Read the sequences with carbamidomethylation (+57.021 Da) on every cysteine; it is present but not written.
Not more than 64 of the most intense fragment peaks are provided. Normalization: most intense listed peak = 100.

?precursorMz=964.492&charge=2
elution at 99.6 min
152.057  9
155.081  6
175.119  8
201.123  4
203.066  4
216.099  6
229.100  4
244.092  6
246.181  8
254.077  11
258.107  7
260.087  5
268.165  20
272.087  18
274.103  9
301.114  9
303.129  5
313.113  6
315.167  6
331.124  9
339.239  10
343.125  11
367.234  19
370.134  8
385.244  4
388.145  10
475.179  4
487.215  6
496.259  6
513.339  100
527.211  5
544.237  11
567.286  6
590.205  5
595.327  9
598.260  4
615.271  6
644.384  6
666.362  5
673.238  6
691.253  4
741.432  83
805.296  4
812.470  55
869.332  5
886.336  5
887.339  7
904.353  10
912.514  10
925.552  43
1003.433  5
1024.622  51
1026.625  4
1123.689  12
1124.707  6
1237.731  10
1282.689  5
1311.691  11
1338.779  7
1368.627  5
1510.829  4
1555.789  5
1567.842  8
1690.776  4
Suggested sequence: DSSAGGDTNVVLAPMPGLVK
Posterior probability: 99%
PTMs: none
Formula: C82H138N22O29S
Calculated monoisotopic mass: 1926.9721 Da
Intensity explained: 76%
Backbone bonds with an ion: 14 of 19
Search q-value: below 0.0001
Protein's organism: Ruegeria pomeroyi
Order not fixed by the main ion series: D1-S2, S3-A4, P16-L18, V19-K20
Fragment ions:
246.181 y2
513.339 y5
644.384 y6
741.432 y7
812.470 y8
925.552 y9
1024.622 y10
1123.689 y11
1237.731 y12
1338.779 y13
1510.829 y15
1567.842 y16
203.066 b2
475.179 b6
590.205 b7
691.253 b8
805.296 b9
1003.433 b11
272.087 b3-H2O
343.125 b4-H2O
673.238 b8-H2O
887.339 b10-NH3
155.081 internal PG
216.099 internal TN
229.100 internal PM
268.165 internal PGL
274.103 internal GDT
301.114 internal AGGD
303.129 internal SSAG
313.113 internal DTN-H2O
315.167 internal TNV
331.124 internal DTN
367.234 internal PGLV
388.145 internal GDTN
496.259 internal PMPGL
595.327 internal PMPGLV

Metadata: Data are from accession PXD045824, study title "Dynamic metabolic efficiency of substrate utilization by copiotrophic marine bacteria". Organisms in this study: Alteromonas macleodii and Ruegeria pomeroyi DSS-3. Protein extracts, tryptic digest; trap and C18 Reprosil-Gold nanoLC column, 190 min formic acid/acetonitrile gradient; Orbitrap Fusion, orbitrap MS1 at 240000 resolution, data-dependent ion-trap MS/MS, label-free. Experimental condition: strain: DSS-3; material: cells; medium: glucose + acetate. The protease here was trypsin. The experiment used Orbitrap Fusion as its mass spectrometer.